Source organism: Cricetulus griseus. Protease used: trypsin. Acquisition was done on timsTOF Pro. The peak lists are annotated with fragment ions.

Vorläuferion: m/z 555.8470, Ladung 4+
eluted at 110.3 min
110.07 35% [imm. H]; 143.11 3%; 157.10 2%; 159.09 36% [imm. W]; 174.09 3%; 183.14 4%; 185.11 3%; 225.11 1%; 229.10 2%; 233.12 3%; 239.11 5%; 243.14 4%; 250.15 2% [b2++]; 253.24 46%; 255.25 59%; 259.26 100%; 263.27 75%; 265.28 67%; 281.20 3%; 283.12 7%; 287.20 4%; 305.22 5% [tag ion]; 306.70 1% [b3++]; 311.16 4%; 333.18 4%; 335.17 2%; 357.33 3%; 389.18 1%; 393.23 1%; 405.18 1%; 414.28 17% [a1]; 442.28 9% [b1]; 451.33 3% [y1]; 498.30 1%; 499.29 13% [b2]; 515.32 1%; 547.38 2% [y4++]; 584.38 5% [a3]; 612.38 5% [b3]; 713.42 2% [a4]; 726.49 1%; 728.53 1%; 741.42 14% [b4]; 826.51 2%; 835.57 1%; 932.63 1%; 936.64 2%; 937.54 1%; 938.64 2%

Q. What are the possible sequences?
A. [TMTpro]-HGLELWSPLK[TMTpro]K[TMTpro]
Probability correct: 98%
Alternative assignments: none found

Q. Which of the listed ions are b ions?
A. b1, b2, b3 and b4.

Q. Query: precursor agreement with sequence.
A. The theoretical m/z is 555.8476, which gives an error of -1.0 ppm.